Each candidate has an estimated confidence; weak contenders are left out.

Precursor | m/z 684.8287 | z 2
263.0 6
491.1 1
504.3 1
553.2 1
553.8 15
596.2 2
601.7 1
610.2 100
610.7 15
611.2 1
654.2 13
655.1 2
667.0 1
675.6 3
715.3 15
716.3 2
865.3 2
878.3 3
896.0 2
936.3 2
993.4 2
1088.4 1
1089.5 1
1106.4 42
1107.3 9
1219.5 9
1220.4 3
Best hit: M[Oxidation]DGIRWHYFK
Reliability: strong
PTMs: oxidation on M1
Theoretical neutral mass: 1367.6445 Da
Share of listed intensity explained: 30%
Bonds covered: 2 of 9
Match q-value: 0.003
From protein: Angiopoietin-4 (ANGPT4, Q9Y264)
Protein positions: 476-485
Protein's organism: Homo sapiens
Stretches of unproven order: M1-D2, G3-I4, R5-K10
Fragment assignments: 936.3 is y(6) | 1106.4 is y(8) | 553.8 is y(8)^2 | 263.0 is b(2) | 675.6 is prec-18^2 | 1107.3 is y(8) 13C

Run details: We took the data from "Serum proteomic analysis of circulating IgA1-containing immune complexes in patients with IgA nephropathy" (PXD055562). The sample was sourced from Homo sapiens. The study asks which serum proteins travel with IgA1 in circulating immune complexes in IgA nephropathy. Serum IgA1 from patients and healthy controls was purified and separated by size exclusion chromatography into three molecular forms: immune complexes, polymeric IgA1 and monomeric IgA1. Each form was proteolytically digested and its proteome profiled by LC-MS. Sample conditions: material: blood serum; extract: IgA1 immune complex fraction. Cleavage enzyme: trypsin. Instrument for these spectra: LTQ Orbitrap Velos. MS2 resolution: low (0.5 m/z tolerance).